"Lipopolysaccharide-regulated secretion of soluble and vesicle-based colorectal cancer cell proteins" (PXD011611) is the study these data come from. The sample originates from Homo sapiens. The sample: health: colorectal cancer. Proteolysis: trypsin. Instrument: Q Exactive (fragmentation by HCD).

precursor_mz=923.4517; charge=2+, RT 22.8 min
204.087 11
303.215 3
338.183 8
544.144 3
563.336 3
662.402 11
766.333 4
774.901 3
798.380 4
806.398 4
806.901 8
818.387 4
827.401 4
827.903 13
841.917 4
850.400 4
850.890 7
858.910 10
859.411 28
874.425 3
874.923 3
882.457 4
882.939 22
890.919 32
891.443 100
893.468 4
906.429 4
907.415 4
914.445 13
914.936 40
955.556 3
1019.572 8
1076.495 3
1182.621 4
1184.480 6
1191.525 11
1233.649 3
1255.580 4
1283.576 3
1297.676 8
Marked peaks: 303.22 [y2]; 563.34 [y4]; 662.40 [y5]; 806.40 [y13++]; 841.92 [y14++]; 850.40 [b14++]; 914.45 [precursor-H2O++]; 914.94 [precursor-NH3++]; 1019.57 [y8]; 1182.62 [y9]; 1184.48 [b10]; 1255.58 [a11]; 1283.58 [b11]
ID: YANNSNYKNDVM(ox)IRK
Est. probability: 0.99
Also possible: none close
PTMs: oxidation on M12 | Formula: C78H124N24O26S | Matched intensity: 25% | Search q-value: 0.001 | Observed mass: 1844.889 Da